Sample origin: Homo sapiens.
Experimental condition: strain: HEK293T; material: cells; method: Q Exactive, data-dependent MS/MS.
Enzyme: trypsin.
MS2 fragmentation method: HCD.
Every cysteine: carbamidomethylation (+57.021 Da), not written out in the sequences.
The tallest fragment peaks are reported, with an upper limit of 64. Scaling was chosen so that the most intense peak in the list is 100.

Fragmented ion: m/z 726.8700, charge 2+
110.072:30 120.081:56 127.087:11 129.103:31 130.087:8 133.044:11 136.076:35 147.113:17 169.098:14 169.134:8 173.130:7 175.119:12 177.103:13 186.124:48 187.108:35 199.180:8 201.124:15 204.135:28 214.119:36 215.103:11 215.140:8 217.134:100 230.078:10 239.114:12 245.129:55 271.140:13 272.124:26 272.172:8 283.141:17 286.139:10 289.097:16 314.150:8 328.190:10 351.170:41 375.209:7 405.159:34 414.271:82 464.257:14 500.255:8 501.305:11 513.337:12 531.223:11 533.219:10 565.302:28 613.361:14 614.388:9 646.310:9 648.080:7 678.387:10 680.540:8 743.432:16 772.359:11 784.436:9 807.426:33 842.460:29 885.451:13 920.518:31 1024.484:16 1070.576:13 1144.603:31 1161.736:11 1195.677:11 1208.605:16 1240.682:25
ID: PFCQLEITLM(+15.99)GK
Match probability: 0.99
Alternatives: -
Mods: oxidation on M10; Calculated monoisotopic mass: 1451.7153 Da; Precursor mass error: +7.0 ppm; Share of listed intensity explained: 55%; Bonds covered: 10 of 11; Protein match: Cullin-5 (CUL5, Q93034); Protein positions: 110-121
Annotated peaks:
mz,ion
217.134,a2
120.081,immonium F
245.129,b2
186.124,y2-H2O
351.170,y3
187.108,y2-NH3
405.159,b3
807.426,y7
129.103,y1-H2O
1144.603,y10-CH4SO
920.518,y8
565.302,y5
204.135,y2
147.113,y1
743.432,y7-CH4SO
1208.605,y10
289.097,int(CQ)
464.257,y4
531.223,int(CQLE)
133.044,immonium C(cam)
501.305,y5-CH4SO
678.387,y6
533.219,b4
614.388,y6-CH4SO
646.310,b5
215.140,int(IT)
130.087,y1-NH3